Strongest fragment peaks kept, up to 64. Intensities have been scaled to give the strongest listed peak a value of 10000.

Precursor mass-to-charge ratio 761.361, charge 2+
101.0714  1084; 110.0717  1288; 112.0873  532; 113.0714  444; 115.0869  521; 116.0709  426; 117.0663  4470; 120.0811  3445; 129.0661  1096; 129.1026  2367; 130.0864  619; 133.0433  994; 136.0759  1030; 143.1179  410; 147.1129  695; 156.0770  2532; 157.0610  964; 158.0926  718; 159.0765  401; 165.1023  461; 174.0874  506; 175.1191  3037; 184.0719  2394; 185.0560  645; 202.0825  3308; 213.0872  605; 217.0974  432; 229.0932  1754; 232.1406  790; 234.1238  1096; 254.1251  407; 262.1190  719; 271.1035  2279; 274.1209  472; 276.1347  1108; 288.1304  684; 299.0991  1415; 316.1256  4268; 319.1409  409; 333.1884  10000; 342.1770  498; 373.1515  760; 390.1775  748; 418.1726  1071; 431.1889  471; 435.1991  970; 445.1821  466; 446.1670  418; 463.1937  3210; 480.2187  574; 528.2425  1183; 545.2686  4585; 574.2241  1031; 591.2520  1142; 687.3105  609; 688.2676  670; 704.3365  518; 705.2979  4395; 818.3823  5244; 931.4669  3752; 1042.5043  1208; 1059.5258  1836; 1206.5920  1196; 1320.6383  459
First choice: [Carbamidomethyl]-SGNFQLLC[Carbamidomethyl]PDGTR 0.50; another sequence or form 0.50
Measured neutral mass: 1520.707 Da
Assigned peaks: 101.0714: Imm-Q; 112.0873: Imm-R-NH3; 117.0663: a1; 120.0811: Imm-F; 133.0433: Imm-C(cam); 158.0926: y1-NH3; 159.0765: internal-GT; 174.0874: a2; 175.1191: y1; 184.0719: b2-H2O; 202.0825: b2; 213.0872: internal-PD; 234.1238: internal-NF-CO; 262.1190: internal-NF; 274.1209: internal-LC[Carbamidomethyl]; 276.1347: internal-FQ; 288.1304: a3; 299.0991: b3-NH3; 316.1256: b3; 319.1409: internal-GNF; 333.1884: y3; 390.1775: internal-NFQ; 431.1889: y4-NH3; 435.1991: a4; 445.1821: b4-H2O; 446.1670: b4-NH3; 463.1937: b4; 528.2425: y5-NH3; 545.2686: y5; 574.2241: b5-NH3; 591.2520: b5; 687.3105: b6-NH3; 688.2676: y6-NH3; 704.3365: b6; 705.2979: y6; 818.3823: y7; 931.4669: y8; 1042.5043: y9-NH3; 1059.5258: y9; 1206.5920: y10; 1320.6383: y11

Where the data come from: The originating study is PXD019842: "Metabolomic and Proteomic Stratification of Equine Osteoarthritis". Species of origin: Equus caballus. Conditions of this sample: material: synovial fluid; extract: native (no depletion). Proteins were digested with trypsin. Data were collected on Q Exactive.